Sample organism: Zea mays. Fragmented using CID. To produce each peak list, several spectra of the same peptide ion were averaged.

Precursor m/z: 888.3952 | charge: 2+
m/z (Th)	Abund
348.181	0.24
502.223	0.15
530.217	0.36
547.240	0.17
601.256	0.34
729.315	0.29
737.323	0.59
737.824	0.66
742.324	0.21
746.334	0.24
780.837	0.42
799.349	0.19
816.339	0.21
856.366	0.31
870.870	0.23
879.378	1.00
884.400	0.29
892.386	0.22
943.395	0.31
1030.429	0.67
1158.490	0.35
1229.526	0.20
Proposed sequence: QSSPFAQSSGGSGSYGSGK
ID confidence: 99%
Next best: n/a
PTMs: none
Formula: C73H110N22O30
Monoisotopic mass: 1774.7758 Da
Backbone bonds with an ion: 10 of 18
Stretches of unproven order: Q1-S2, P4-F5, S12-Y15, G16-K19
Explained peaks: y(4) 348.18; y(8) 742.32; y(9) 799.35; y(10) 856.37; y(11) 943.40; y(12) 1030.43; y(13) 1158.49; y(14) 1229.53; y(16)++ 737.32; y(17)++ 780.84; b(5) 547.24; b(7) 746.33; b(5)-NH3 530.22; b(6)-NH3 601.26; b(7)-NH3 729.32; b(8)-NH3 816.34; p-H2O++ 879.38; y(16)++ iso1 737.82